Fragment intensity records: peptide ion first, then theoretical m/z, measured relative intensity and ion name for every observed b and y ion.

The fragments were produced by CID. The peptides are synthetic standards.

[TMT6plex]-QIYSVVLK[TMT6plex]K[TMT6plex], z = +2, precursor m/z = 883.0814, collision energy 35
358.229[679] <b1>
376.276[340] <y1>
471.313[559] <b2>
473.347[70] <y4++>
522.881[60] <y5++>
566.397[70] <y6++>
634.376[519] <b3>
647.929[240] <y7++>
695.447[649] <b8++>
704.471[460] <y8++>
721.408[569] <b4>
733.534[789] <y2>
820.477[549] <b5>
846.618[879] <y3>
919.545[729] <b6>
945.686[889] <y4>
1032.629[460] <b7>
1044.755[390] <y5>
1131.786[739] <y6>
1294.850[999] <y7>
1389.887[390] <b8>
1407.934[659] <y8>

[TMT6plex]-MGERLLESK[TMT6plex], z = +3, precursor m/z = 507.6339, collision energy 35
188.642[30] <y1++>
232.158[20] <y2++>
352.192[569] <b4++>
361.211[120] <b1>
376.276[330] <y1>
408.734[100] <b5++>
409.763[20] <y5++>
418.232[80] <b2>
463.308[999] <y2>
465.276[200] <b6++>
487.813[619] <y6++>
529.797[390] <b7++>
547.275[340] <b3>
552.335[30] <y7++>
573.313[120] <b8++>
580.845[330] <y8++>
592.350[619] <y3>
703.376[10] <b4>
705.434[270] <y4>
816.460[10] <b5>
818.518[220] <y5>
929.544[10] <b6>
1058.587[20] <b7>

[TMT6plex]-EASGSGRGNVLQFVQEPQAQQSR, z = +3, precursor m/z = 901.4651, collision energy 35
359.213[110] <b1>
390.210[30] <y3>
407.712[50] <y7++>
430.250[50] <b2>
437.733[20] <b7++>
472.233[40] <y8++>
517.282[50] <b3>
518.268[50] <y4>
523.265[50] <b9++>
536.263[20] <y9++>
572.799[100] <b10++>
574.303[40] <b4>
585.797[30] <y10++>
589.305[70] <y5>
629.341[180] <b11++>
659.331[200] <y11++>
661.335[60] <b5>
693.370[500] <b12++>
717.364[80] <y6>
718.357[40] <b6>
723.360[20] <y12++>
766.905[589] <b13++>
779.902[40] <y13++>
814.417[959] <y7>
816.439[569] <b14++>
829.436[40] <y14++>
874.458[300] <b7>
880.468[679] <b15++>
886.458[50] <y15++>
914.969[30] <y16++>
931.479[160] <b8>
943.459[200] <y8>
944.989[999] <b16++>
993.019[10] <y17++>
993.516[50] <b17++>
1021.530[30] <y18++>
1045.522[20] <b9>
1057.545[120] <b18++>
1065.046[30] <y19++>
1071.518[250] <y9>
1093.064[150] <b19++>
1137.073[140] <y21++>
1144.591[30] <b10>
1157.093[50] <b20++>
1170.586[120] <y10>
1172.591[360] <y22++>
1221.122[40] <b21++>
1257.675[70] <b11>
1264.638[170] <b22++>
1317.655[110] <y11>
1385.733[40] <b12>
1445.713[50] <y12>
1532.802[30] <b13>
1558.797[30] <y13>
1631.870[40] <b14>
1657.866[10] <y14>
1828.930[10] <y16>
1888.971[30] <b16>

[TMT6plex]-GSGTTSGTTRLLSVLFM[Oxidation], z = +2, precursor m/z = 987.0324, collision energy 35
313.122[30] <y2>
374.224[10] <b2>
426.206[20] <y3>
431.245[10] <b3>
532.293[40] <b4>
548.315[10] <y9++>
568.299[40] <b10++>
612.306[20] <y5>
624.841[50] <b11++>
627.350[10] <y11++>
633.341[40] <b5>
670.866[10] <y12++>
681.383[100] <b12++>
720.373[40] <b6>
721.390[30] <y13++>
725.390[230] <y6>
771.913[20] <y14++>
774.433[490] <b14++>
777.394[30] <b7>
800.424[10] <y15++>
830.975[999] <b15++>
838.474[30] <y7>
878.442[80] <b8>
904.509[639] <b16++>
979.489[30] <b9>
1095.623[10] <y9>
1135.590[20] <b10>
1248.675[20] <b11>
1253.692[20] <y11>
1340.724[20] <y12>
1361.759[80] <b12>
1441.772[10] <y13>
1448.791[20] <b13>
1547.859[70] <b14>
1599.841[10] <y15>
1660.943[60] <b15>
1808.011[10] <b16>

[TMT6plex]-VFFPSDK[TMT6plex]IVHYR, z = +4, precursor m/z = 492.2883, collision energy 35
175.119[20] <y1>
229.803[50] <y5+++>
238.124[50] <y3++>
287.658[70] <y4++>
329.239[140] <b1>
338.182[70] <y2>
344.200[20] <y5++>
348.889[250] <y6+++>
387.231[30] <y7+++>
448.593[979] <y9+++>
475.241[480] <y3>
476.307[619] <b2>
522.829[150] <y6++>
543.657[60] <b10+++>
574.310[290] <y4>
580.343[270] <y7++>
598.011[30] <b11+++>
623.375[999] <b3>
640.376[490] <b7++>
672.385[859] <y9++>
687.394[110] <y5>
696.918[340] <b8++>
746.452[80] <b9++>
922.487[30] <b6>